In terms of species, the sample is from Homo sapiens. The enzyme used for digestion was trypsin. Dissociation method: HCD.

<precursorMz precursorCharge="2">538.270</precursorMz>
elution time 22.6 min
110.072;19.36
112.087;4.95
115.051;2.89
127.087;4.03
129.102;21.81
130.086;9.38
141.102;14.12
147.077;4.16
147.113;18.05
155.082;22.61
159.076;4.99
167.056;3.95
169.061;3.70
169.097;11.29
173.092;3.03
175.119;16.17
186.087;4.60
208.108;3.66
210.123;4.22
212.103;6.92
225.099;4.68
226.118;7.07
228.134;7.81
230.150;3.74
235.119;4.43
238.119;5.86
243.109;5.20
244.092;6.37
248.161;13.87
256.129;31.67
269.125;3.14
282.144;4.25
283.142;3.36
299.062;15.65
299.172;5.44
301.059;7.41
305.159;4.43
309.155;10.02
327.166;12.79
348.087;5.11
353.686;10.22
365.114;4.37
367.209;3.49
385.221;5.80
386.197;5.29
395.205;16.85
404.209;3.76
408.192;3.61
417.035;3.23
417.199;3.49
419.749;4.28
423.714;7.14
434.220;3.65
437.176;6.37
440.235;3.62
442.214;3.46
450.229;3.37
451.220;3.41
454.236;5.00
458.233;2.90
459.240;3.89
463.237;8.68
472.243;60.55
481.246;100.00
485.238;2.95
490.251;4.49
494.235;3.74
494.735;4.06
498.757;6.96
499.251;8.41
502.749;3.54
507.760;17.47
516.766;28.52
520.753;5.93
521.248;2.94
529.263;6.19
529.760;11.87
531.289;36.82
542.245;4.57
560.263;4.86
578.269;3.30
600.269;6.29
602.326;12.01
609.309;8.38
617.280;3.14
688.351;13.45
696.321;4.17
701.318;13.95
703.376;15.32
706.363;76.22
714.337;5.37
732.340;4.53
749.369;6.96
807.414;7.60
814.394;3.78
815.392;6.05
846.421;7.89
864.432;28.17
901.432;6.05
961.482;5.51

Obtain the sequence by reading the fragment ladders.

Precursor at m/z 538.270 and 2+, hence neutral mass 1074.525 Da.

With water plus a proton (19.018) as the starting point, the y ladder from the C-terminus reads:
y1 147.113: +128.095 = K
y2 248.161: +101.048 = T
y3 385.221: +137.060 = H
y5 609.309: +224.088 = a gap that fits H + S (order open)
y6 706.363: +97.054 = P
y7 807.414: +101.051 = T
y8 864.432: +57.018 = G
y9 961.482: +97.050 = P
From the last y ion up to MH+: 114.05 = possibly N, or G + G

b series, read from the N-terminus, starting from a proton (1.007):
b(n) 115.051: +114.044 = possibly N, or G + G
b(n) 212.103: +97.052 = P
b(n) 269.125: +57.022 = G

Combined: [114.044 Da]PGTP[224.088 Da]HTK. These steps give only the mass of each gap.

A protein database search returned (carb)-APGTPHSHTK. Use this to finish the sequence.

(carb)-A weighs 114.043, for the gap of 114.044.
HS weighs 224.091, for the gap of 224.088.
Total: 1074.521 Da calculated, 1074.525 Da from the precursor.

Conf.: 99%
Fragment matches:
| m/z | ion |
|---|---|
| 147.113 | y1+ |
| 248.161 | y2+ |
| 385.221 | y3+ |
| 609.309 | y5+ |
| 305.159 | y5++ |
| 706.363 | y6+ |
| 353.686 | y6++ |
| 807.414 | y7+ |
| 404.209 | y7++ |
| 864.432 | y8+ |
| 961.482 | y9+ |
| 481.246 | y9++ |
| 115.051 | b1+ |
| 212.103 | b2+ |
| 269.125 | b3+ |
| 129.102 | y1-H2O+ |
| 130.086 | y1-NH3+ |
| 230.150 | y2-H2O+ |
| 367.209 | y3-H2O+ |
| 454.236 | y4-H2O+ |
| 688.351 | y6-H2O+ |
| 395.205 | y7-H2O++ |
| 846.421 | y8-H2O+ |
| 423.714 | y8-H2O++ |
| 529.263 | parent-H2O++ |
| 529.760 | parent-NH3++ |
| 127.087 | PG-CO internal |
| 155.082 | PG internal |
| 159.076 | GT internal |
| 225.099 | HS internal |
| 235.119 | PH internal |
| 238.119 | PGT-H2O internal |
| 256.129 | PGT internal |
| 110.072 | immonium H |